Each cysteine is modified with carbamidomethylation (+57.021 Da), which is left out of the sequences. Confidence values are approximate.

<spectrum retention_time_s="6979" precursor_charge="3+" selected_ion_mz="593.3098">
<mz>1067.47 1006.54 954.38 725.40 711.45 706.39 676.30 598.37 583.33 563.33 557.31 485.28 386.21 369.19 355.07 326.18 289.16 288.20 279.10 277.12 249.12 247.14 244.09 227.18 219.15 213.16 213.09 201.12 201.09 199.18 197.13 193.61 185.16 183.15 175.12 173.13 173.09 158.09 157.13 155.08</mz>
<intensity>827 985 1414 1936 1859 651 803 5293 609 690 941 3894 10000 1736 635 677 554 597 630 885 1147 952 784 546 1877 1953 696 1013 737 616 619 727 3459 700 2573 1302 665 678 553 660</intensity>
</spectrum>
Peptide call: VFADGADYDLLLVPGGR
Confidence in the match: 99%
Next best: none close
Mods: none; Chemical formula: C81H124N20O25; Calculated mass: 1776.9046 Da; Mass error: +1.6 ppm; Share of listed intensity explained: 73%; Organism: Ruegeria pomeroyi
Peaks accounted for: 155.08 internal PG, 158.09 y_1-17, 175.12 y_1, 185.16 internal LV-28, 193.61 y_4^2, 197.13 internal VP, 199.18 internal LL-28, 213.16 internal LV, 219.15 a_2, 227.18 internal LL, 244.09 internal ADG, 247.14 b_2, 279.10 internal DY, 289.16 y_3, 369.19 y_4-17, 386.21 y_4, 485.28 y_5, 598.37 y_6, 676.30 b_7, 711.45 y_7, 954.38 b_9, 1067.47 b_10

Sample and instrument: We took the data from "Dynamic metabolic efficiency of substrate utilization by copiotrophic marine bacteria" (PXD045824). Organisms in this study: Alteromonas macleodii and Ruegeria pomeroyi DSS-3. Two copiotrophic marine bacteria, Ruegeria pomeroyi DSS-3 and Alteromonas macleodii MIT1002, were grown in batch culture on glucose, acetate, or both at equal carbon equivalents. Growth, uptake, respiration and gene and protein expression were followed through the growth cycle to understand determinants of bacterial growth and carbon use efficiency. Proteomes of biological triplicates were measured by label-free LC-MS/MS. The sample: strain: DSS-3; material: cells; medium: acetate. Digest: trypsin. MS/MS acquired on Orbitrap Fusion.